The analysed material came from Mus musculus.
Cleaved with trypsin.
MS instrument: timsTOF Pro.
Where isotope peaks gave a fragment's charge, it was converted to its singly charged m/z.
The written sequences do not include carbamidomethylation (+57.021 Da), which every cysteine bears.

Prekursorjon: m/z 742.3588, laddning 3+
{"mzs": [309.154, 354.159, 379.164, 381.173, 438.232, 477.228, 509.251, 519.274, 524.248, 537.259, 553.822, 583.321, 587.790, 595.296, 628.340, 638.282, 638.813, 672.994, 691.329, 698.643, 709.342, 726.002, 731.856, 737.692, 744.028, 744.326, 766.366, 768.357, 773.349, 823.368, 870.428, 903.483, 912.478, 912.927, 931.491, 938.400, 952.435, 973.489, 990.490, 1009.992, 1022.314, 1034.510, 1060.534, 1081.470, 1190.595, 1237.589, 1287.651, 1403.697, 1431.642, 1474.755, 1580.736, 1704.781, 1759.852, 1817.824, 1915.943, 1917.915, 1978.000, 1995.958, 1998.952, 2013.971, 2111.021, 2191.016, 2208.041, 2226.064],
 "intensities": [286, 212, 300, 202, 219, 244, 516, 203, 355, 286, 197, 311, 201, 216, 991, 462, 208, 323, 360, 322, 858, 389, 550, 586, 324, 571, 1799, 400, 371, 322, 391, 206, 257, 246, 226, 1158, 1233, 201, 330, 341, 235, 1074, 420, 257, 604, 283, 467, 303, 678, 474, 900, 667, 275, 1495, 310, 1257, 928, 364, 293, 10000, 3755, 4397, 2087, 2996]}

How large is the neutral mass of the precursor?
2224.055 Da, i.e. (m/z − 1.00728) × 3.

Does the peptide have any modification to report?
No reportable modification.

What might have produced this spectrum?
1) NPPVLCLHGWLDNANSFDR	0.99

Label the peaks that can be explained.
2013.971 y(17), 2111.021 y(18), 1817.824 y(15), 1917.915 b(17)-H2O, 938.400 y(8), 1431.642 y(12), 1704.781 y(14), 1287.651 b(11), 638.282 y(5), 1995.958 y(17)-H2O, 691.329 y(6)-H2O, 524.248 y(4), 823.368 y(7), 309.154 b(3), 931.491 b(8), 903.483 a(8), 587.790 b(10)(2+)